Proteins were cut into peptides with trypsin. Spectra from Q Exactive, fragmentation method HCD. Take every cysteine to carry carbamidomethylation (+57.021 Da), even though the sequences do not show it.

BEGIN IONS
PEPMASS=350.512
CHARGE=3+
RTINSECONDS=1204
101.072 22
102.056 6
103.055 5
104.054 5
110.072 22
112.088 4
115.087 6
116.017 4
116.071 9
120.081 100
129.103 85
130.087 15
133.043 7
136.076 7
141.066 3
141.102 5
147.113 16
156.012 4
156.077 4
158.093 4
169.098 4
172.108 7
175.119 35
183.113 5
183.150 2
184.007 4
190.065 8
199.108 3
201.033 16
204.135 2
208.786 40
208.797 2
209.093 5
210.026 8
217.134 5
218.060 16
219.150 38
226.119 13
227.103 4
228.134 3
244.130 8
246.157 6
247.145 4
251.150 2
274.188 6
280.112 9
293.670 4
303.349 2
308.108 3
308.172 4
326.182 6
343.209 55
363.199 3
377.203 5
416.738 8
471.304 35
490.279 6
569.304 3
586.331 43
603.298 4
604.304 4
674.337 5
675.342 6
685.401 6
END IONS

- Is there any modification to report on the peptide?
  No, nothing to report.

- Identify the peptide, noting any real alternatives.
  #1 GCFVDKPAR (almost certain)

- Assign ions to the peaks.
  112.088	Imm-R-NH3
120.081	Imm-F
133.043	Imm-C(cam)
141.102	internal PA-CO
158.093	y1-NH3
169.098	internal PA
172.108	y3 2+
175.119	y1
190.065	a2
218.060	b2
219.150	internal FV-CO
244.130	internal DK
246.157	y2
247.145	internal FV
280.112	internal CF-CO
293.670	y5 2+
308.108	internal CF
326.182	y3-NH3
343.209	y3
416.738	y7 2+
471.304	y4
569.304	y5-NH3
586.331	y5
685.401	y6

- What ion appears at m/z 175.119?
  m/z 175.119: y1, the last residue (R), charge 1+.

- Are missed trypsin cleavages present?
  No site was missed.

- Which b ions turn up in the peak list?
  b2.

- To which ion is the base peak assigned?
  Peak at m/z 120.081, assigned Imm-F: the immonium ion of phenylalanine.